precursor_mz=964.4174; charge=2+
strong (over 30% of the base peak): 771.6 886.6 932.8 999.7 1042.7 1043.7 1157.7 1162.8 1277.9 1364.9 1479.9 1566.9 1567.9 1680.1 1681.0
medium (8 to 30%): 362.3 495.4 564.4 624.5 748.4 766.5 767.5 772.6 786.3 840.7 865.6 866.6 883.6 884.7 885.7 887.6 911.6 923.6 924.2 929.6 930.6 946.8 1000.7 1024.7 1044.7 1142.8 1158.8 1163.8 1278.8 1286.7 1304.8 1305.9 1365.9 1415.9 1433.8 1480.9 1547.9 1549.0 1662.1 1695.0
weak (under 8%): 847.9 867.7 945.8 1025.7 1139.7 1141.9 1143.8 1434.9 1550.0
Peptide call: TM[Oxidation]ISDSDYLDFENFSK, secure, 99%
Molecular formula: C84H122N18O32S
Intensity explained: 84%
Species: Selaginella moellendorffii
Observed mass: 1926.820 Da
Annotation: y4 (495.4), y5 (624.5), y6 (771.6), y7 (886.6), y8 (999.7), y9 (1162.8), y10 (1277.9), y11 (1364.9), y12 (1479.9), y13 (1566.9), y14 (1680.1), y14++ (840.7), b3 (362.3), b5 (564.4), b7 (766.5), b8 (929.6), b9 (1042.7), b10 (1157.7), b11 (1304.8), b12 (1433.8), b13 (1547.9), b14 (1695.0), y13-H2O (1549.0), y14-H2O (1662.1), b7-H2O (748.4), b8-H2O (911.6), b9-H2O (1024.7), b10-H2O (1139.7), b11-H2O (1286.7), b12-H2O (1415.9), b7 iso1 (767.5), y6 iso1 (772.6), y7 iso1 (887.6), b8 iso1 (930.6), y8 iso1 (1000.7), b9-H2O iso1 (1025.7), b9 iso1 (1043.7), b10 iso1 (1158.8), y9 iso1 (1163.8), y10 iso1 (1278.8), b11 iso1 (1305.9), y11 iso1 (1365.9), b12 iso1 (1434.9), y12 iso1 (1480.9), y13 iso1 (1567.9), y14 iso1 (1681.0)

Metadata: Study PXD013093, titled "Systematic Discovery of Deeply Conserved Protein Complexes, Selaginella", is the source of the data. Organism of origin: Selaginella moellendorffii. Conditions of this sample: run type: fraction series; material: green tissue; extract: native protein extract, size exclusion chromatography; fraction: SEC fraction 04. Proteins were subjected to digestion with trypsin. The mass spectrometer was Orbitrap Fusion Lumos. Low-resolution MS/MS; allow 0.5 m/z on fragment masses.